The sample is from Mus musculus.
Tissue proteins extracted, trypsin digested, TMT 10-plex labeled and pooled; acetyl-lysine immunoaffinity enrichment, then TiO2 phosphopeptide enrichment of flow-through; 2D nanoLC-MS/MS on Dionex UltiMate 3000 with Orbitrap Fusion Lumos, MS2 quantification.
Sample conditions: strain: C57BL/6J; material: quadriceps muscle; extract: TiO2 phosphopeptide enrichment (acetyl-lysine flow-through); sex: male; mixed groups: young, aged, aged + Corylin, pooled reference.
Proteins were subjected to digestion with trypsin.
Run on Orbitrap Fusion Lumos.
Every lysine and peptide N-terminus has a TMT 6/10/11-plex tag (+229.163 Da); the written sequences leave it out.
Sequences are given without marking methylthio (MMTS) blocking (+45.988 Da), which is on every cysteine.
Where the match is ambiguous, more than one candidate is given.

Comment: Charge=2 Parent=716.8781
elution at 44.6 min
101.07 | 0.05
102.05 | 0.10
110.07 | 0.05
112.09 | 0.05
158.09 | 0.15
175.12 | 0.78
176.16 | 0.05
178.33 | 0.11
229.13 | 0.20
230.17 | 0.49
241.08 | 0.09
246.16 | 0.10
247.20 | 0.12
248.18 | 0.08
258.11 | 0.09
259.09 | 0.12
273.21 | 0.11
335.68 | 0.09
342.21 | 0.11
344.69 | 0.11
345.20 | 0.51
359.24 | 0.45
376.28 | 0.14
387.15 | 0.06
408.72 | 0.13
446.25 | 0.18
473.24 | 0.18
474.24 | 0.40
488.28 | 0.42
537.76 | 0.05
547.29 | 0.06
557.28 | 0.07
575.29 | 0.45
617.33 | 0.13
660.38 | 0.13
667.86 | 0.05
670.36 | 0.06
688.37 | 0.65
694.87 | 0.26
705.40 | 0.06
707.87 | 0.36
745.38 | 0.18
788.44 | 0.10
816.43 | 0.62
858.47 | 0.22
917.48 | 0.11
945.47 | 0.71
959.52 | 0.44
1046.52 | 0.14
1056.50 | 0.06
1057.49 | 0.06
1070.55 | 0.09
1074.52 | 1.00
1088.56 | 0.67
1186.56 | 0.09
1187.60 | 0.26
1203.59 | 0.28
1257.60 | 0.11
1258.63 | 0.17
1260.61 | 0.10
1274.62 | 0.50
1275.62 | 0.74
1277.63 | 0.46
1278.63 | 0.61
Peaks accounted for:
m/z 101.07: imm(Q)
m/z 102.05: imm(E)
m/z 112.09: imm(R-NH3)
m/z 158.09: y1-NH3
m/z 175.12: y1
m/z 229.13: y2-NH3
m/z 230.17: intact tag
m/z 241.08: int(EE-H2O)
m/z 246.16: y2
m/z 258.11: int(QE)
m/z 259.09: int(EE)
m/z 342.21: y3-NH3
m/z 345.20: b1
m/z 359.24: y3
m/z 387.15: int(QEE)
m/z 446.25: a2
m/z 474.24: b2
m/z 488.28: y4
m/z 547.29: a3
m/z 557.28: b3-H2O
m/z 575.29: b3
m/z 617.33: y5
m/z 660.38: a4
m/z 670.36: b4-H2O
m/z 688.37: b4
m/z 707.87: precursor-H2O^2
m/z 745.38: y6
m/z 788.44: a5
m/z 816.43: b5
m/z 858.47: y7
m/z 917.48: a6
m/z 945.47: b6
m/z 959.52: y8
m/z 1046.52: a7
m/z 1056.50: b7-H2O
m/z 1057.49: b7-NH3
m/z 1070.55: y9-H2O
m/z 1074.52: b7
m/z 1088.56: y9
m/z 1187.60: b8
Candidate: DQ[Deamidated]TLQEELAR (confident)
PTMs: deamidation on Q2
Formula: C57[13C]4H102N15[15N]O23
Precursor error: +0.6 ppm
Share of listed intensity explained: 70%
Bonds covered: 9 of 9
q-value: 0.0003
Protein's organism: Mus musculus
Neutral mass: 1431.742 Da